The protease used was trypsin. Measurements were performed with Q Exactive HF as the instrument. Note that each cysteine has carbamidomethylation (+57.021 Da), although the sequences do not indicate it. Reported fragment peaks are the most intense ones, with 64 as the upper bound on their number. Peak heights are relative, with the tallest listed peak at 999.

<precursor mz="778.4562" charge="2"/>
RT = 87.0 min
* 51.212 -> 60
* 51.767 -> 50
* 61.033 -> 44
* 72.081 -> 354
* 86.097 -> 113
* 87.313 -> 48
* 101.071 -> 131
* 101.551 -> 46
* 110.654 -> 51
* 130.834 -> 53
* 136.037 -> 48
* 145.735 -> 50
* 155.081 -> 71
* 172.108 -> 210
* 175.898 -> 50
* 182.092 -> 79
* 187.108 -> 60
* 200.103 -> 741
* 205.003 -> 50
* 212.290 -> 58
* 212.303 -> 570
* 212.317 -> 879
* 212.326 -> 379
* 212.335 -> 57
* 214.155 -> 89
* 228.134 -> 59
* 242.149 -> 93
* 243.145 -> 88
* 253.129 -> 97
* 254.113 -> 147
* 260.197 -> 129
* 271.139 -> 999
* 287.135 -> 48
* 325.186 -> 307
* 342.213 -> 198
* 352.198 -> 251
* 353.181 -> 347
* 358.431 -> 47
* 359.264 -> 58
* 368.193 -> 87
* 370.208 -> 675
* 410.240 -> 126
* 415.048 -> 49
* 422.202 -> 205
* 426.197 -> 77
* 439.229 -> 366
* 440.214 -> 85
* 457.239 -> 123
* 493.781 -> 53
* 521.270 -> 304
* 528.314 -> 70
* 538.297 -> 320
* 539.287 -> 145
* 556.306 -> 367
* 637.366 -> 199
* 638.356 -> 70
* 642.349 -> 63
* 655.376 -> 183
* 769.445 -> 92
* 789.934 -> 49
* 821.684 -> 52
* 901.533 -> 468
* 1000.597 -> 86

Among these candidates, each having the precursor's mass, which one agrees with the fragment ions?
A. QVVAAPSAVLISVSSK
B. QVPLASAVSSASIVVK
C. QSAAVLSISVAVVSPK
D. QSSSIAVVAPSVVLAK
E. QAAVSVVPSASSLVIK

Answer: E

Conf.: almost certain
Annotated peaks: 260.197: y2 +IK | 359.264: y3 +V | 901.533: y9 | 1000.597: y10 +V | 200.103: b2 +QA | 271.139: b3 +A | 370.208: b4 +V | 457.239: b5 +S | 556.306: b6 +V | 655.376: b7 +V | 182.092: b2-H2O | 253.129: b3-H2O | 254.113: b3-NH3 | 352.198: b4-H2O | 353.181: b4-NH3 | 439.229: b5-H2O | 440.214: b5-NH3 | 538.297: b6-H2O | 637.366: b7-H2O | 101.071: a1 | 172.108: a2 | 243.145: a3 | 342.213: a4 | 528.314: a6 | 769.445: precursor-H2O^2 | 187.108: internal VS | 242.149: internal AAV | 72.081: immonium V | 86.097: immonium L/I